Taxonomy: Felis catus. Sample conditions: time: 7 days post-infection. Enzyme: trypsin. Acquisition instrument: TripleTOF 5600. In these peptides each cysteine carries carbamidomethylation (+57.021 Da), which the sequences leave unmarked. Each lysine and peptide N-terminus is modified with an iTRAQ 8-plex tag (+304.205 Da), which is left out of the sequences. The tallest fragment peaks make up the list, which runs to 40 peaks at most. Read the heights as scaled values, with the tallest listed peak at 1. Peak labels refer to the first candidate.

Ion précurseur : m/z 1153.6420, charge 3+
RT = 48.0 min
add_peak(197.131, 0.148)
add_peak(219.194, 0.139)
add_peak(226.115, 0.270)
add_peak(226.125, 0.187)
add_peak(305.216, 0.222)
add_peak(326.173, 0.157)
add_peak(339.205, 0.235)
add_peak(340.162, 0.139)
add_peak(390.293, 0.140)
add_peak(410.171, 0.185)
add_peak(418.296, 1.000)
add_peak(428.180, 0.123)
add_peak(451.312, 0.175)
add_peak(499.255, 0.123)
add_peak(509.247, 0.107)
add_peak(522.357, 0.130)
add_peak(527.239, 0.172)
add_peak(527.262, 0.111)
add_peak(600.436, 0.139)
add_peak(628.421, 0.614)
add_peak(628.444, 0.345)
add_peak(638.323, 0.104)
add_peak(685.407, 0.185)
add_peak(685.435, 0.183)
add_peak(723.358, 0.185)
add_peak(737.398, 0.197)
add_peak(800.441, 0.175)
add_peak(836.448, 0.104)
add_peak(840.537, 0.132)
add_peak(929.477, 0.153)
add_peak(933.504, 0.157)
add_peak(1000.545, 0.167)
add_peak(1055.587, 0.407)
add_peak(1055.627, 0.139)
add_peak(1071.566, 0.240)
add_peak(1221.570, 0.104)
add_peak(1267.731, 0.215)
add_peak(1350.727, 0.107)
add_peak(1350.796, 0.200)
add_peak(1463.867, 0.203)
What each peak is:
418.296,b1
1055.587,b7
628.444,b3
1071.566,y7
1463.867,b11-H2O
1350.796,b10-H2O
685.407,y3
451.312,y1
800.441,y4
1000.545,y6
929.477,y5
340.162,int NPQ
600.436,a3
522.357,y2
428.180,int PDSQ
Sequence: LPIPDSQVITINPQLPVEEAAEDYAK 0.90
Chemical formula: C142[13C]14H252N36[15N]2O49 | Bonds covered: 10 of 25 | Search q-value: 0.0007 | Protein: 6-phosphogluconolactonase (PGLS, A0ABI8AAT1) | Position in protein: 104-129 | Stretches of unproven order: P2-I3, P4-Q7, V8-E19